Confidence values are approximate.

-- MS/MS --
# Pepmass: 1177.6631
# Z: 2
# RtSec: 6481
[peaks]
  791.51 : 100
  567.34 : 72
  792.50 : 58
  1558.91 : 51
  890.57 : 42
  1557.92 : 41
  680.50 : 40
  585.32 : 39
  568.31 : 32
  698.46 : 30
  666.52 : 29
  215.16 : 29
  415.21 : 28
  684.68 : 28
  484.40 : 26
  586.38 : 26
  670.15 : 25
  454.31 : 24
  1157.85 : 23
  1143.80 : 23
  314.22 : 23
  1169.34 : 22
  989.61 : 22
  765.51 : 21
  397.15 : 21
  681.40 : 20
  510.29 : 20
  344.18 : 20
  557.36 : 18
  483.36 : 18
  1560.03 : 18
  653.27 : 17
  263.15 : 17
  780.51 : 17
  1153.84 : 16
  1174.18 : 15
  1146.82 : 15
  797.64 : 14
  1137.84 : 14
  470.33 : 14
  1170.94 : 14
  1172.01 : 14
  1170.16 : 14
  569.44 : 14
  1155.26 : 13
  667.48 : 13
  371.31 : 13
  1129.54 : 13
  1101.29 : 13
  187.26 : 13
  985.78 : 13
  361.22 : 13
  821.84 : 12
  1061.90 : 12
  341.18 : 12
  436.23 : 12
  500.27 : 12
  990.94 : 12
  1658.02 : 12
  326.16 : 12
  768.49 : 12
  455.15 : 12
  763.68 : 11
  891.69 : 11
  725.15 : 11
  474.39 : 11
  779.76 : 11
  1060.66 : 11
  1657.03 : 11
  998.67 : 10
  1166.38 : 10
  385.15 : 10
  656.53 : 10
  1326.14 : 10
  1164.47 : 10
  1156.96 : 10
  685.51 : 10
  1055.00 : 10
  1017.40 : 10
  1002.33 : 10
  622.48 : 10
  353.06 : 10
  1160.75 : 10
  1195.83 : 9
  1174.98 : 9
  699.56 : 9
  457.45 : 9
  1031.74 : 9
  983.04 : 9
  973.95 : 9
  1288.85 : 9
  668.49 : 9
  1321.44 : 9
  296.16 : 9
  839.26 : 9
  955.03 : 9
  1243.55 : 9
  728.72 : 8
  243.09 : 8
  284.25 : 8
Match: TIEALGIVPTAVEAVVPGYLWR
Chance of being right: 0.99
Close rivals: nothing close
PTMs: none
Precursor error: +3.0 ppm
Explained intensity: 41%
Bond coverage: 13 of 21
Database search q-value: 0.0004
Measured neutral mass: 2353.312 Da
Annotated peaks:
  187.26 a2
  215.16 b2
  326.16 b3-H2O
  344.18 b3
  361.22 y2
  415.21 b4
  474.39 y3
  500.27 a5
  510.29 b5-H2O
  557.36 a6
  567.34 b6-H2O
  568.31 b6-H2O M+1
  585.32 b6
  680.50 y12^2 or b7-H2O
  698.46 b7
  699.56 b7 M+1
  791.51 y6
  792.50 y6 M+1
  797.64 b8
  890.57 y7
  891.69 y7 M+1
  989.61 y8
  1060.66 y9
  1288.85 y11
  1557.92 y14
  1657.03 y15
  1658.02 y15 M+1

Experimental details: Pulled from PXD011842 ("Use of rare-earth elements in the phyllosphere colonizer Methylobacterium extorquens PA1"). The sample originates from Methylorubrum extorquens PA1. The sample: strain: PA1; material: bacterial cells. Digestion enzyme: trypsin. Note that the data were acquired on Orbitrap Fusion with HCD fragmentation. Fragment m/z values are accurate only to about 0.5.